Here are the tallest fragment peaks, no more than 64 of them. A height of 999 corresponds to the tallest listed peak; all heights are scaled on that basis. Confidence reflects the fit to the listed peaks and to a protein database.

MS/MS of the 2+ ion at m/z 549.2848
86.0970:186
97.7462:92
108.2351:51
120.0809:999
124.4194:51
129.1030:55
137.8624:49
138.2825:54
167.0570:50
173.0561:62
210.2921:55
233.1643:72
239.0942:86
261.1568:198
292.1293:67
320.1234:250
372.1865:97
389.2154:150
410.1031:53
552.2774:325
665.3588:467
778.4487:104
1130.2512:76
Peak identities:
261.16,y2+ +NK
389.22,y3+ +Q
552.28,y4+ +Y
665.36,y5+ +L
778.45,y6+ +L
173.06,b2+ +GD
320.12,b3+ +F
129.10,y1-H2O+
372.19,y3-NH3+
292.13,a3+
86.10,imm. L/I
120.08,imm. F
Proposed peptides: {"GDFLLYQNK": "almost certain"}
PTMs: none | Chemical formula: C51H76N12O15 | Calculated mass: 1096.5553 Da | Mass error: -0.2 ppm | Matched intensity: 81% | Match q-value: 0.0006 | Measured neutral mass: 1096.555 Da | Order taken from the database: G1-D2, N8-K9

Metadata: Sample: Flavobacterium johnsoniae. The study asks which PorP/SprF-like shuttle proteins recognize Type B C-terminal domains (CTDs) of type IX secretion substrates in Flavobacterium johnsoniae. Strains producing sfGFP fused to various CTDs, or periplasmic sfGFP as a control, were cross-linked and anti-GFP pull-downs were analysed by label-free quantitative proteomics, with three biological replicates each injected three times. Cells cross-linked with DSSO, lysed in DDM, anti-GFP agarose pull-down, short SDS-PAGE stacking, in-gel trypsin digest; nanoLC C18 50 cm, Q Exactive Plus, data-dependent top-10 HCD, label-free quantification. Sample details: strain: CJ1827 (streptomycin-resistant derivative of ATCC 17061); material: cell lysate; medium: Casitone Yeast Extract (CYE); extract: anti-GFP co-immunoprecipitation after DSSO cross-linking. Proteins were digested with trypsin. Which instrument? Q Exactive Plus. Processing: isotope clusters collapsed and converted to charge 1; other peaks left as measured.